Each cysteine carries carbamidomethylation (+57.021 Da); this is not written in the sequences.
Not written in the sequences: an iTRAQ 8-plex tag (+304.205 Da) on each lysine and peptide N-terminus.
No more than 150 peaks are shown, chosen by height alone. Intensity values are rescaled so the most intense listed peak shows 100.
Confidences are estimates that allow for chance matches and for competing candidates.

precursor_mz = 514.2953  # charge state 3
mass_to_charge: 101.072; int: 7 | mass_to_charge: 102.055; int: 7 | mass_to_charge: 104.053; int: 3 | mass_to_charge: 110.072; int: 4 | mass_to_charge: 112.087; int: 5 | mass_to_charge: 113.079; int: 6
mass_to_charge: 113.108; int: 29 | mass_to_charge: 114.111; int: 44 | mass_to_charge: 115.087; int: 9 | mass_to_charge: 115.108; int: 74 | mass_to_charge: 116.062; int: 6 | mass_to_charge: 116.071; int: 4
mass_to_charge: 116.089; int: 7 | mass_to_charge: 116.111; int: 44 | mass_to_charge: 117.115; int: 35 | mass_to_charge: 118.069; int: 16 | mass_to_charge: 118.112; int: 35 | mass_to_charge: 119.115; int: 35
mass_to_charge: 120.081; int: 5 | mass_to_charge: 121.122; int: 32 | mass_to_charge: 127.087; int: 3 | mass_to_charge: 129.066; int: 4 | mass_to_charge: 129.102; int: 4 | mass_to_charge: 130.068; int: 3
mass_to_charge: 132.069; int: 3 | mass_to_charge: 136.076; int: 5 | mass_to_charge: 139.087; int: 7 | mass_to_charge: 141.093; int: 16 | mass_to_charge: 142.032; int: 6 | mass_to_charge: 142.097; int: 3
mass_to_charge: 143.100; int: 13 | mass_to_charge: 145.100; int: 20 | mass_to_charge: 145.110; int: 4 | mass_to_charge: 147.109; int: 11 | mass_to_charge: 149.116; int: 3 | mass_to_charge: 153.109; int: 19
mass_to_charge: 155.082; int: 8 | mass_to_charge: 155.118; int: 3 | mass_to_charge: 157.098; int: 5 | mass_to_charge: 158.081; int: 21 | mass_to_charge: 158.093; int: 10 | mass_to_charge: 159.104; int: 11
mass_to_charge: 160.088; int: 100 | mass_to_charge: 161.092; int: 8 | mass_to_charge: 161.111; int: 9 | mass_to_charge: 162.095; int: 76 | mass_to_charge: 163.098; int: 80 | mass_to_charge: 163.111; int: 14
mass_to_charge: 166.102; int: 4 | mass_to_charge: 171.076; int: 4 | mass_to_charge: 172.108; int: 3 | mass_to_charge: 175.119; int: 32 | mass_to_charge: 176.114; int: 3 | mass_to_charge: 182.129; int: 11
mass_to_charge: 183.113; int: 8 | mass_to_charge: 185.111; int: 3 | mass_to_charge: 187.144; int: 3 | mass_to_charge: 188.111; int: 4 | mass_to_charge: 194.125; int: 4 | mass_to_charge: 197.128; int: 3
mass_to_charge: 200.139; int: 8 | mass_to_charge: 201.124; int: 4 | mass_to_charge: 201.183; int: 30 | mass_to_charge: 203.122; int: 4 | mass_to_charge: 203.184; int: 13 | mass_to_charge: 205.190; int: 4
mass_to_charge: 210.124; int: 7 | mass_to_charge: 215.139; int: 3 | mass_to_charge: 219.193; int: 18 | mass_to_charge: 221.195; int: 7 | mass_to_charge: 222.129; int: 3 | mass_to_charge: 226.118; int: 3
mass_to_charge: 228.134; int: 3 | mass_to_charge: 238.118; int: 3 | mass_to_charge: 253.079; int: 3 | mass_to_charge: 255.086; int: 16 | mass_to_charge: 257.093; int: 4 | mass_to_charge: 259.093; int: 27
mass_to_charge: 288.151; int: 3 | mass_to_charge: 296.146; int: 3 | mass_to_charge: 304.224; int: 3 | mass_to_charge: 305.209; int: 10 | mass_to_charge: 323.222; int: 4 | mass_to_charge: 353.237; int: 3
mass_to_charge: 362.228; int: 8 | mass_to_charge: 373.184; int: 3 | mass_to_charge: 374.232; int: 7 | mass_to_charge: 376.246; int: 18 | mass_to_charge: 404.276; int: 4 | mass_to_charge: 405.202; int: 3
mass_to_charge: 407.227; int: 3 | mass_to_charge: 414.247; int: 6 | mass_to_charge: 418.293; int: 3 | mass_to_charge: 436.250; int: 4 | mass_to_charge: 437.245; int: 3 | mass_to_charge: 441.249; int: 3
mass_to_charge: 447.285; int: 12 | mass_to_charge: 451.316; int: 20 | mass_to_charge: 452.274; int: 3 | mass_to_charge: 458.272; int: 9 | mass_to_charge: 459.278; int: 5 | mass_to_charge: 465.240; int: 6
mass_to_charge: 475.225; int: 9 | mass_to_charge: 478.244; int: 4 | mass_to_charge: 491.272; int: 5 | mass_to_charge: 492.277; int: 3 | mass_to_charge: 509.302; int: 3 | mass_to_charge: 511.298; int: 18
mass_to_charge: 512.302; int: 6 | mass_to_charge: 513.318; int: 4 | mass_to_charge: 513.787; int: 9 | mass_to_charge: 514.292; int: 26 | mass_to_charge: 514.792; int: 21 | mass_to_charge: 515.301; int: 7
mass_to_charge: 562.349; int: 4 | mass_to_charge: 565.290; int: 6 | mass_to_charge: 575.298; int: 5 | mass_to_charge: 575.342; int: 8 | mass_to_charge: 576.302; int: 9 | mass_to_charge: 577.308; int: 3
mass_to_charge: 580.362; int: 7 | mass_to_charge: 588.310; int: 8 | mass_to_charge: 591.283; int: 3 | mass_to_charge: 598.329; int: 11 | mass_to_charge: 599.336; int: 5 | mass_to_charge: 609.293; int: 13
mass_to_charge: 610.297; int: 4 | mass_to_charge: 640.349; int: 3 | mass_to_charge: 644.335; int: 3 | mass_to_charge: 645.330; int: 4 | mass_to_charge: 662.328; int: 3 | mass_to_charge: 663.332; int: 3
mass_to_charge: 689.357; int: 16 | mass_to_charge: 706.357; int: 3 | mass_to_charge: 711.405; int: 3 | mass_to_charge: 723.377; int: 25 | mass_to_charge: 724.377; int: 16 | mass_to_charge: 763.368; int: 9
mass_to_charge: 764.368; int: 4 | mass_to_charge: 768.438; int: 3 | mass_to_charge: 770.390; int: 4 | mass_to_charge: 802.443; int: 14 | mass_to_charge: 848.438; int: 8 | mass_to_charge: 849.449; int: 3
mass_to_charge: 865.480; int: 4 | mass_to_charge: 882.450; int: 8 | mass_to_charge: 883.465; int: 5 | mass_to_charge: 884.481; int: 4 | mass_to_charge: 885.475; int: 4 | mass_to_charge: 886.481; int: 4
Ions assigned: 451.32 (y1 +K); 580.36 (y2 +E); 376.25 (b1 +A); 447.29 (b2 +A); 575.34 (b3 +Q); 848.44 (b6 +ASD); 562.35 (y2-H2O); 514.29 (prec+++); 101.07 (imm. Q); 102.06 (imm. E); 305.21 (tag ion); 113.11 (reporter); 114.11 (reporter); 115.11 (reporter); 116.11 (reporter); 117.12 (reporter); 118.11 (reporter); 119.12 (reporter); 121.12 (reporter); 849.45 (b6 isotope)
Peptide: AAQASDLEK (strong)
PTMs: only the fixed ones | Precursor mass error: -5.0 ppm | Matched intensity: 28% | Cleavages seen: 6 of 8 | Species: Homo sapiens | Measured neutral mass: 1539.864 Da | Order not shown by the fragments: A4-D6
Probable co-eluting peptide: CSGPGLSPGM[Oxidation]VR, charge 3, m/z 513.26; its peaks: 175.12 (y1); 478.24 (y4); 575.30 (y5); 609.29 (b3); 662.33 (y6); 763.37 (b5)

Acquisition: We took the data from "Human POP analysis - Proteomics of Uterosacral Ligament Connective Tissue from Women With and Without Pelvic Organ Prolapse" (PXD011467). Organism of origin: Homo sapiens. Sample details: material: uterosacral ligament connective tissue. Digestion: trypsin. Instrument for these spectra: Q Exactive.